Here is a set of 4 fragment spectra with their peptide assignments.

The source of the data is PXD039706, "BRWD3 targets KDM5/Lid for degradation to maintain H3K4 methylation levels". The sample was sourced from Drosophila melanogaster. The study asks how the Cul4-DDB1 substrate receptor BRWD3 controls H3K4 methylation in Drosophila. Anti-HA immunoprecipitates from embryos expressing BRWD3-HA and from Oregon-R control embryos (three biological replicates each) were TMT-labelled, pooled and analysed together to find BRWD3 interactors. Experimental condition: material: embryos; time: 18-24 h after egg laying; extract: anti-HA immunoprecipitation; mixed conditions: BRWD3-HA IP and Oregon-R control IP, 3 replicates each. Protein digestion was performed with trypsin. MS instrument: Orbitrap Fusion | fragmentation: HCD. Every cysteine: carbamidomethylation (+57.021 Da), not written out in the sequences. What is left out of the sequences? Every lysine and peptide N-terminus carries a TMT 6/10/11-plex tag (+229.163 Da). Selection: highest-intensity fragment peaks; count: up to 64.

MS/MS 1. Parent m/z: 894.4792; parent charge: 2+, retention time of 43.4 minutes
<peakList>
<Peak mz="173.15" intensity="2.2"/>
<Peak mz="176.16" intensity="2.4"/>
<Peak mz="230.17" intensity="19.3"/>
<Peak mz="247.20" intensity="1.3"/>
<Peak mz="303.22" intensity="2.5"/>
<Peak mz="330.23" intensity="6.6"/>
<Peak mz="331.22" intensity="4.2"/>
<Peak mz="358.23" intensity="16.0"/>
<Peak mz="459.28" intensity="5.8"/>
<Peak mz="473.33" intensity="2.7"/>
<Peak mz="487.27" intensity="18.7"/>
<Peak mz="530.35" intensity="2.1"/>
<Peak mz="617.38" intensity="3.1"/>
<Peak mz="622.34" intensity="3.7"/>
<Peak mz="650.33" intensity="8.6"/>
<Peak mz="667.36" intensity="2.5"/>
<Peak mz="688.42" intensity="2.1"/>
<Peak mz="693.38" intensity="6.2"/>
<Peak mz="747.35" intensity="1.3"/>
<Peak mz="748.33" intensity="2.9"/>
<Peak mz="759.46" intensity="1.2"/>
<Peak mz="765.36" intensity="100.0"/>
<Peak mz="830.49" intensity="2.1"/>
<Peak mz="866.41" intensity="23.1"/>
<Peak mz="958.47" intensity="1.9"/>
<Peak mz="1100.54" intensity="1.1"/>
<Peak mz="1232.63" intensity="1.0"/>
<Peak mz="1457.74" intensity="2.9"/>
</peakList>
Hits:
* TPQSEADAAASGPK, probability 90%
PTMs: only the fixed ones
Mass error: -1.6 ppm
Cleavages seen: 8 of 13
Taxon: Drosophila melanogaster
Measured neutral mass: 1786.944 Da
Annotation:
| m/z | ion |
|---|---|
| 230.17 | cleaved tag |
| 303.22 | a1 |
| 331.22 | b1 |
| 473.33 | y2 |
| 530.35 | y3 |
| 617.38 | y4 |
| 688.42 | y5 |
| 759.46 | y6 |
| 830.49 | y7 |
| 958.47 | b7 |
| 1100.54 | b9 |
| 1232.63 | y11 |
| 1457.74 | y13 |

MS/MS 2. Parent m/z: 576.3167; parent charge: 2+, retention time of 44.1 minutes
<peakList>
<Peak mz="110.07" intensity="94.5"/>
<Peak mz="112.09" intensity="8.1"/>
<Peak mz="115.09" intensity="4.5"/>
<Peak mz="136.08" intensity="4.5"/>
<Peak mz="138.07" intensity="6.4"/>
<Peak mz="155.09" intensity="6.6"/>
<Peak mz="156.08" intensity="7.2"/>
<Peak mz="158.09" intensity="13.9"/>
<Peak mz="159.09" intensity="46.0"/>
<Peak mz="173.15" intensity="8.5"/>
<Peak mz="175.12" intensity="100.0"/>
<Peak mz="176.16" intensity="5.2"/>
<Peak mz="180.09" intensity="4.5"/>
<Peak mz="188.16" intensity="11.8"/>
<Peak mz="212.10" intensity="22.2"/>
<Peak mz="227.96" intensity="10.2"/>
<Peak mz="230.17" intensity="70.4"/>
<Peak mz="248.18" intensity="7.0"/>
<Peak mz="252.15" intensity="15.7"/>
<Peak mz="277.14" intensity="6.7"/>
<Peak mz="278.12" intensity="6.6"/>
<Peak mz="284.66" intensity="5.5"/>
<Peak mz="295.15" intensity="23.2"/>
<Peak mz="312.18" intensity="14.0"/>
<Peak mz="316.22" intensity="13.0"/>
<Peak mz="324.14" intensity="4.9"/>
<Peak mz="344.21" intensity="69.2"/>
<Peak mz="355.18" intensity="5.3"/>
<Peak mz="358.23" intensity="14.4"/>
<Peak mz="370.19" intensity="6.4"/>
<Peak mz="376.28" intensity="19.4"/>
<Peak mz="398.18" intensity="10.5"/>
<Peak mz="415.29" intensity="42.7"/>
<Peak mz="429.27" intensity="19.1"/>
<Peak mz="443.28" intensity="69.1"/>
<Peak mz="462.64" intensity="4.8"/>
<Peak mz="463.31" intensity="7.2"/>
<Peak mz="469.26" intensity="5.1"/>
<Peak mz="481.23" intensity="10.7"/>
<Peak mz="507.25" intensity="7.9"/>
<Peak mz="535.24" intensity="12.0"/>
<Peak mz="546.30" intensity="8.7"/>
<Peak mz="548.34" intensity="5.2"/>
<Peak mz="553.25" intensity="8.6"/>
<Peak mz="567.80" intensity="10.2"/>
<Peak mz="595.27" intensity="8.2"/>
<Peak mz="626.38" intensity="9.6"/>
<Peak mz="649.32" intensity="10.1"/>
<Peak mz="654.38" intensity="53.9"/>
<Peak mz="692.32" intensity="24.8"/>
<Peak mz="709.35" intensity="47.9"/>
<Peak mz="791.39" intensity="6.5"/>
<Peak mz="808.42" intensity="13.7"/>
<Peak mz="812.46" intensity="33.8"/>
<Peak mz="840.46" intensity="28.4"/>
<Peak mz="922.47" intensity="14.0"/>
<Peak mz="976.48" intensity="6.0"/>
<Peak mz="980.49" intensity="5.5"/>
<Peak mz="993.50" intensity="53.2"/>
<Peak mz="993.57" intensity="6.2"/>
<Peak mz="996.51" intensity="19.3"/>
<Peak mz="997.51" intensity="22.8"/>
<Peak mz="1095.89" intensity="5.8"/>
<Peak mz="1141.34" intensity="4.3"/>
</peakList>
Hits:
* NVPNWHR, probability 99%
PTMs: only the fixed ones
Mass error: -0.9 ppm
Cleavages seen: 5 of 6
Taxon: Drosophila melanogaster
Measured neutral mass: 1150.619 Da
Annotation:
| m/z | ion |
|---|---|
| 110.07 | imm(H) |
| 112.09 | imm(R-17) |
| 158.09 | y1-17 |
| 159.09 | imm(W) |
| 175.12 | y1 |
| 212.10 | int. PN |
| 230.17 | cleaved tag |
| 295.15 | y2-17 |
| 312.18 | y2 |
| 316.22 | a1 |
| 324.14 | int. WH |
| 344.21 | b1 |
| 355.18 | y5^2 |
| 398.18 | int. PNW |
| 415.29 | a2 |
| 443.28 | b2 |
| 481.23 | y3-17 |
| 535.24 | int. PNWH |
| 567.80 | p-17^2 |
| 595.27 | y4-17 |
| 626.38 | a4 |
| 654.38 | b4 |
| 692.32 | y5-17 |
| 709.35 | y5 |
| 791.39 | y6-17 |
| 808.42 | y6 |
| 812.46 | a5 |
| 840.46 | b5 |

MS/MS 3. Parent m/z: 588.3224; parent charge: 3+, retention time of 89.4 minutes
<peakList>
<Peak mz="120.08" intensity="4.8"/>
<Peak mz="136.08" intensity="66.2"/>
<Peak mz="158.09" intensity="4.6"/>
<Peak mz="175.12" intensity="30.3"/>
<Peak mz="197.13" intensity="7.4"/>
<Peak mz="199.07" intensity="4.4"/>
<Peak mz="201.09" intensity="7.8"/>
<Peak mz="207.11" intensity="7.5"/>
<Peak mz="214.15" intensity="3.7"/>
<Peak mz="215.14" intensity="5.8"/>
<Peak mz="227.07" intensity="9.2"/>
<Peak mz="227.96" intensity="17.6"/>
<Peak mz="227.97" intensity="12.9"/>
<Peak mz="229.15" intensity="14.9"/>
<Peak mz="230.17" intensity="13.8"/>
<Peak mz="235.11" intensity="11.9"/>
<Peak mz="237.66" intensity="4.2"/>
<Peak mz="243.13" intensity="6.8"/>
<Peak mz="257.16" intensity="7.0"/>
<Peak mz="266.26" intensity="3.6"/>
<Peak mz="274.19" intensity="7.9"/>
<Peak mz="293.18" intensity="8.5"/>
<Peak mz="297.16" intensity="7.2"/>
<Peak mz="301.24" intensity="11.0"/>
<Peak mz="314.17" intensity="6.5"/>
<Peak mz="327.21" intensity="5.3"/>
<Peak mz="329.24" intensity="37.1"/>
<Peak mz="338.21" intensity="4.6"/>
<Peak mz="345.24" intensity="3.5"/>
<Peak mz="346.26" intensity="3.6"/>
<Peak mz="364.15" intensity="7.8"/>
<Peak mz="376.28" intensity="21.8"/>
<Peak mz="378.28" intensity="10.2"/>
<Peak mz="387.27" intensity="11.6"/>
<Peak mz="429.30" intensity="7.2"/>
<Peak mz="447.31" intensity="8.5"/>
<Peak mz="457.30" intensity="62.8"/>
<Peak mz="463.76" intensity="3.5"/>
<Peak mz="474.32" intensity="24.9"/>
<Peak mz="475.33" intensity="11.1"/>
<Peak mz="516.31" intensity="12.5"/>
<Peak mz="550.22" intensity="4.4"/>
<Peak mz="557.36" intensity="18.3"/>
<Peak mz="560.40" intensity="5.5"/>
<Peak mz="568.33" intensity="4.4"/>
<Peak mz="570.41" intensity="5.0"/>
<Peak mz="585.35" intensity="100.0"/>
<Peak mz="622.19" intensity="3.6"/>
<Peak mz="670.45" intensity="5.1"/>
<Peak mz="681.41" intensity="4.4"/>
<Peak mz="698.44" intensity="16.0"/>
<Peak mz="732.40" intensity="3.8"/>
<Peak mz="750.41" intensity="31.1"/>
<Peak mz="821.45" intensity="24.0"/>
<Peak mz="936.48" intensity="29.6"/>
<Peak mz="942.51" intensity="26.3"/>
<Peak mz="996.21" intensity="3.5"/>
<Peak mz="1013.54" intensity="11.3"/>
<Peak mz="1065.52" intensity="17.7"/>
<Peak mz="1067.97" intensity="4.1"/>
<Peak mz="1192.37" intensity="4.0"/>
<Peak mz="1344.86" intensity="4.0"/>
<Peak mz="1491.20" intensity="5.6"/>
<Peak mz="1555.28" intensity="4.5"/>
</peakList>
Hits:
* VQQLEDAYAELVR, probability 99%
PTMs: only the fixed ones
Mass error: -0.6 ppm
Cleavages seen: 11 of 12
Taxon: Drosophila melanogaster
Measured neutral mass: 1761.945 Da
Annotation:
| m/z | ion |
|---|---|
| 136.08 | imm(Y) |
| 158.09 | y1-17 |
| 175.12 | y1 |
| 201.09 | int. AE |
| 207.11 | int. AY-28 |
| 215.14 | int. LE-28 |
| 230.17 | cleaved tag |
| 235.11 | int. AY |
| 243.13 | int. LE |
| 257.16 | y2-17 |
| 274.19 | y2 |
| 301.24 | a1 |
| 314.17 | int. AEL |
| 329.24 | b1 |
| 364.15 | int. YAE |
| 387.27 | y3 |
| 429.30 | a2 |
| 457.30 | b2 |
| 516.31 | y4 |
| 557.36 | a3 |
| 568.33 | b3-17 |
| 585.35 | b3 |
| 670.45 | a4 |
| 681.41 | b4-17 |
| 698.44 | b4 |
| 732.40 | y6-18 |
| 750.41 | y6 |
| 821.45 | y7 |
| 936.48 | y8 |
| 942.51 | b6 |
| 1013.54 | b7 |
| 1065.52 | y9 |

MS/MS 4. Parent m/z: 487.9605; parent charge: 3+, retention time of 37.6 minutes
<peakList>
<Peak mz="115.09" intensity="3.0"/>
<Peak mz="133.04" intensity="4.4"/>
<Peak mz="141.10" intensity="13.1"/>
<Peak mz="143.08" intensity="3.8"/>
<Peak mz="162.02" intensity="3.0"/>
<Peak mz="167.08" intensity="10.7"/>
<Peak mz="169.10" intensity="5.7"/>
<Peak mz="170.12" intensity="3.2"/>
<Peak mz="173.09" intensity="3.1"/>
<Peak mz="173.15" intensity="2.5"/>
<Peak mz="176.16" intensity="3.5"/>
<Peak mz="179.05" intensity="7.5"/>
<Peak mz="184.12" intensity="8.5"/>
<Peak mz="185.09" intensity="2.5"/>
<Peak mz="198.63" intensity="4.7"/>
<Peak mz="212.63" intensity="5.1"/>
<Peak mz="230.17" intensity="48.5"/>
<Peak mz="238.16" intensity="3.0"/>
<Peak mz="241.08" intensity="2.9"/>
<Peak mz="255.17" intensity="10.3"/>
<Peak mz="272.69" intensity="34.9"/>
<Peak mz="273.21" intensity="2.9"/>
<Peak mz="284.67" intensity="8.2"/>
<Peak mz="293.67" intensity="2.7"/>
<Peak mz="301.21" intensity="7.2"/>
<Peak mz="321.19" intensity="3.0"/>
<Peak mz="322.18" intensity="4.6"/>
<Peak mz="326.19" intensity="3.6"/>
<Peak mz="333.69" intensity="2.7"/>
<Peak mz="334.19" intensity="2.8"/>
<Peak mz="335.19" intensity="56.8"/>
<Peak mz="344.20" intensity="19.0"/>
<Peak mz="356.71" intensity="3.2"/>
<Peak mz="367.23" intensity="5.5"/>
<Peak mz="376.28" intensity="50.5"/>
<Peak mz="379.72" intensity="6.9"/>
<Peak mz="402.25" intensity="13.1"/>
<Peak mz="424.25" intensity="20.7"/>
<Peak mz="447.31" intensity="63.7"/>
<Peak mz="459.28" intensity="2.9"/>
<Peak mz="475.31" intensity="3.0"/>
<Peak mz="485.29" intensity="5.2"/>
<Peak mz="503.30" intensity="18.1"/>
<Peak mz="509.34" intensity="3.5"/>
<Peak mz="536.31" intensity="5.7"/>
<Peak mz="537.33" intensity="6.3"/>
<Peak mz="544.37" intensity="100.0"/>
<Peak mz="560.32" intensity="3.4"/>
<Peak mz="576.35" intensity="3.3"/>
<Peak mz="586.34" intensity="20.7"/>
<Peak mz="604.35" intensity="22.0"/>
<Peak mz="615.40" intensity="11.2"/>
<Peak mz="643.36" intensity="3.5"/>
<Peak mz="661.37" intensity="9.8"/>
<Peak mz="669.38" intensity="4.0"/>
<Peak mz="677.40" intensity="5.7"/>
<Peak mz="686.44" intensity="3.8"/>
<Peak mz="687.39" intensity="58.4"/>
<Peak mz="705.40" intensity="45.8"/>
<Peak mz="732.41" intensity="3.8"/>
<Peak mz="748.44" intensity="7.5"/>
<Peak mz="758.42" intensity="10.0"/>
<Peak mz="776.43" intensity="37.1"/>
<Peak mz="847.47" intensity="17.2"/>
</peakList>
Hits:
* NLETQLSAK, probability 98%
PTMs: only the fixed ones
Mass error: -0.5 ppm
Cleavages seen: 4 of 8
Measured neutral mass: 1460.860 Da
Annotation:
| m/z | ion |
|---|---|
| 230.17 | cleaved tag |
| 376.28 | y1 |
| 447.31 | y2 |
| 586.34 | b3 |
| 669.38 | b4-18 |
| 687.39 | b4 |